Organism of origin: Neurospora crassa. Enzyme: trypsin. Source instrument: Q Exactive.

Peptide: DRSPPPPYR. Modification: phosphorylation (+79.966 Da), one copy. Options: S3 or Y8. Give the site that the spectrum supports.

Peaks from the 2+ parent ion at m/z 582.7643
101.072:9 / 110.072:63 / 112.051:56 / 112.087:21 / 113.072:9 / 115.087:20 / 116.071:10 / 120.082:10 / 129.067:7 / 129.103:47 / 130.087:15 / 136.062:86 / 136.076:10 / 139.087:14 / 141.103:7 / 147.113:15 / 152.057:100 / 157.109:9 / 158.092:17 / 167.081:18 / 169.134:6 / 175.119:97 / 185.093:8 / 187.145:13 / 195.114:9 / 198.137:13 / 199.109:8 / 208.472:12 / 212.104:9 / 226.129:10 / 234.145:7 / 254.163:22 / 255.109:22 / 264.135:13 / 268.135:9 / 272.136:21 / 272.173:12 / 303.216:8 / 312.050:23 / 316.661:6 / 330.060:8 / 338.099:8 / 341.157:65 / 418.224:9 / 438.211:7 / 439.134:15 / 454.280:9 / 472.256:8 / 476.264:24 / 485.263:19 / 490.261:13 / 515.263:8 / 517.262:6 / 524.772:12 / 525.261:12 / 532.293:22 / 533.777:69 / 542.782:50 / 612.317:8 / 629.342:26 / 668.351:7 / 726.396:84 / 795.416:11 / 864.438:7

The modification lies on S3, hence DRS(+79.97)PPPPYR. Looking at y4 at 532.293, y5 at 629.342 and y6 at 726.396, the match is with S3, not with Y8.

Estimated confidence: confident
Assignments: imm R-NH3 at 112.087, imm Y at 136.076, y1-H2O at 157.109, y1-NH3 at 158.092, y1 at 175.119, b2-NH3 at 255.109, b5-H3PO4^2 at 268.135, b2 at 272.136, b6-H3PO4^2 at 316.661, b3-H3PO4 at 341.157, b4-H3PO4 at 438.211, b3 at 439.134, y8-H3PO4^2 at 476.264, y4-NH3 at 515.263, y4 at 532.293, parent-H3PO4^2 at 533.777, y5-NH3 at 612.317, y5 at 629.342, y6 at 726.396, y7-H3PO4 at 795.416